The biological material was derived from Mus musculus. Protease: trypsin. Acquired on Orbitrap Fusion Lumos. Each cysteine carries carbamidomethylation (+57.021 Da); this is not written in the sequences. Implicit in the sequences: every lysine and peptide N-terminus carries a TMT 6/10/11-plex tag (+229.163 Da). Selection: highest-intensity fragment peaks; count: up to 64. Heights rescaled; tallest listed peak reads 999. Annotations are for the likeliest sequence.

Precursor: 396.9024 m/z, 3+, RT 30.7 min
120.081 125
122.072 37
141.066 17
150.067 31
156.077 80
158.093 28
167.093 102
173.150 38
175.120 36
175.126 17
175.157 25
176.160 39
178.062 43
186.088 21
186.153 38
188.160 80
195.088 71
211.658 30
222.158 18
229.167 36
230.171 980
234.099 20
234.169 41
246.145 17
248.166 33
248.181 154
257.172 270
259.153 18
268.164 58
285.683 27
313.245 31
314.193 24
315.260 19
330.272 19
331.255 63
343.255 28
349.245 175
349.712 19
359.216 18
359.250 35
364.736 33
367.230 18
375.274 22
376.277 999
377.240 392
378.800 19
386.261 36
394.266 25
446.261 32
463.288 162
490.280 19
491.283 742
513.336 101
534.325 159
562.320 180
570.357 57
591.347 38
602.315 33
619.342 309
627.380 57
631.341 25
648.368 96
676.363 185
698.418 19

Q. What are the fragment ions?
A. y1 +K 376.277; y2 +H 513.336; y2 2+ 257.172; y3 +G 570.357; y3 2+ 285.683; y4 +G 627.380; y4 2+ 314.193; y5 +A 698.418; y5 2+ 349.712; b1 +F 377.240; b2 +N 491.283; b3 +A 562.320; b4 +G 619.342; b5 +G 676.363; y1-NH3 359.250; b4-NH3 602.315; a1 349.245; a2 463.288; a3 534.325; a4 591.347; a5 648.368; internal-NA-CO 158.093; internal-GH-CO 167.093; internal-NA 186.088; internal-GH 195.088; imm(F) 120.081; intact tag 230.171

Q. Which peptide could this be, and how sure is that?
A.
  FNAGGHK (99%)

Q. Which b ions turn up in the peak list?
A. b1, b2, b3, b4 and b5.